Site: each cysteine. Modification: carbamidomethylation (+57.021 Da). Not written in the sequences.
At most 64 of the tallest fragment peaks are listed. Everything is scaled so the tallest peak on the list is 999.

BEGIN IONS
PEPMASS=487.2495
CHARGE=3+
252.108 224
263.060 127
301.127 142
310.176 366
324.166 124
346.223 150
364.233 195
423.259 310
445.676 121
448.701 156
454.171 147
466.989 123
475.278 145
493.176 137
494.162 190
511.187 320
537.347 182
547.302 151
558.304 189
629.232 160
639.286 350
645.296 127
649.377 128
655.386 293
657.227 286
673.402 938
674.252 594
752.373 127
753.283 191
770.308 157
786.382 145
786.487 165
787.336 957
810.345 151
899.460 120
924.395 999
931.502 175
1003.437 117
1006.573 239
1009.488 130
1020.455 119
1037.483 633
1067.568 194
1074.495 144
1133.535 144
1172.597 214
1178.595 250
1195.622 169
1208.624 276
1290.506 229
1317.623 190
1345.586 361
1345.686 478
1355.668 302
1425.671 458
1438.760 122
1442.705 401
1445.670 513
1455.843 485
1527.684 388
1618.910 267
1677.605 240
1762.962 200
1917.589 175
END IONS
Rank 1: NHDSGYLHLLYK
Confidence: 99%
Molecular formula: C67H98N18O19; Theoretical neutral mass: 1458.7256 Da; Precursor mass error: +0.8 ppm; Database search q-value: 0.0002; Protein match: Nuclear pore complex protein Nup214 (Nup214, Q80U93); Position in protein: 783-794; Residues the ladder does not order: Y11-K12
Assigned peaks: {"b2": 252.108, "y2": 310.176, "int LHL": 364.233, "y3": 423.259, "b4": 454.171, "y7 2+": 475.278, "b5-H2O": 493.176, "b5-NH3": 494.162, "b5": 511.187, "y9 2+": 547.302, "b6-NH3": 657.227, "y5": 673.402, "b6": 674.252, "b7-NH3": 770.308, "y6": 786.487, "b7": 787.336, "b8": 924.395, "y8": 1006.573, "a9": 1009.488, "b9-NH3": 1020.455, "b9": 1037.483, "b10-NH3": 1133.535, "y10": 1208.624, "y11": 1345.686}

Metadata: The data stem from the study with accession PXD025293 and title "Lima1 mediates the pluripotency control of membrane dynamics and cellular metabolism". The material is from Mus musculus. Experimental condition: treatment: proximity-dependent biotinylation of Lima1 interactors; extract: anti-biotin antibody enrichment of biotinylated peptides. Digested with trypsin. Instrument | timsTOF Pro. Note that fragments of known charge are reported as if singly charged.